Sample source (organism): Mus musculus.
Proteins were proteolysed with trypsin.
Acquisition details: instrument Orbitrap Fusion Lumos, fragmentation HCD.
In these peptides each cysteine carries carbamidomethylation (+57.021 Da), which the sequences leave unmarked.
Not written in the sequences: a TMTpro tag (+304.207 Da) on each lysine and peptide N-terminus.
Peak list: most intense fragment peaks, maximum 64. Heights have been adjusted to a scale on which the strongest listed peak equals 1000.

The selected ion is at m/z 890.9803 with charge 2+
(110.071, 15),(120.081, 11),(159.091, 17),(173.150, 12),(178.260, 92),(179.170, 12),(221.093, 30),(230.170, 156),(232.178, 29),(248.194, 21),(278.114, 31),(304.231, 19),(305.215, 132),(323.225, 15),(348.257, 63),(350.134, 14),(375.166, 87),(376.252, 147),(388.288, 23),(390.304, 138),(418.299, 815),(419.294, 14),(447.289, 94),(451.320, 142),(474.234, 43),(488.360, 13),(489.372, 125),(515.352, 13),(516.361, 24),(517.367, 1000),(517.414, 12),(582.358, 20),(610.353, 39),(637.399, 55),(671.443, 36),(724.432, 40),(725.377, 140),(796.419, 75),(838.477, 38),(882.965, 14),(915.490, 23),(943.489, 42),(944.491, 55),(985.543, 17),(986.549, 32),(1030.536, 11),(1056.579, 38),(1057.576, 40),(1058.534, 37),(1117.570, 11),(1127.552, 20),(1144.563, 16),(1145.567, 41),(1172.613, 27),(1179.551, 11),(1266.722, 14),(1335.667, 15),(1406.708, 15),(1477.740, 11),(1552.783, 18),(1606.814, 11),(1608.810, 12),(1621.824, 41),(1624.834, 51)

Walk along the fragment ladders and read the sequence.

The neutral mass is 1779.946 Da for the 2+ precursor at m/z 890.9803.

y fragments, read from the C-terminus, starting with one water and one proton (19.018):
y1 451.320: +432.302 = K(+304.21)
y2 637.399: +186.079 = W
y3 724.432: +87.033 = S
y4 838.477: +114.045 = N
y5 985.543: +147.066 = F
y6 1056.579: +71.036 = A
Interval from the last y ion to the full peptide (MH+): 724.37 = residues not identified by this step

Stepping through the b ions from the N-terminus, beginning from a proton (1.007):
b1 376.252: +375.245 = A with the terminal +304.21
b2 447.289: +71.037 = A
b3 610.353: +163.064 = Y
b4 725.377: +115.024 = D
b5 796.419: +71.042 = A
b6 943.489: +147.070 = F
b8 1144.563: +201.074 = a gap that may be N + S (this step gives no order)
Interval from the last b ion to the full peptide (MH+ less H2O): 618.38 = a gap that may be K(+304.21) + W (this step gives no order)

The matched sequence, AAYDAFNSWK, has a theoretical mass of 1779.944 Da.

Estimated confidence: very strong, 99%
Interpreted peaks: {"y1": 451.320, "y2": 637.399, "y3": 724.432, "y4": 838.477, "y5": 985.543, "y6": 1056.579, "b1": 376.252, "b2": 447.289, "b3": 610.353, "b4": 725.377, "b5": 796.419, "b6": 943.489, "b8": 1144.563, "a1": 348.257, "a2": 419.294, "a3": 582.358, "a6": 915.490, "internal AYD": 350.134, "imm. F": 120.081, "imm. W": 159.091, "whole tag": 305.215, "y6 M+1": 1057.576}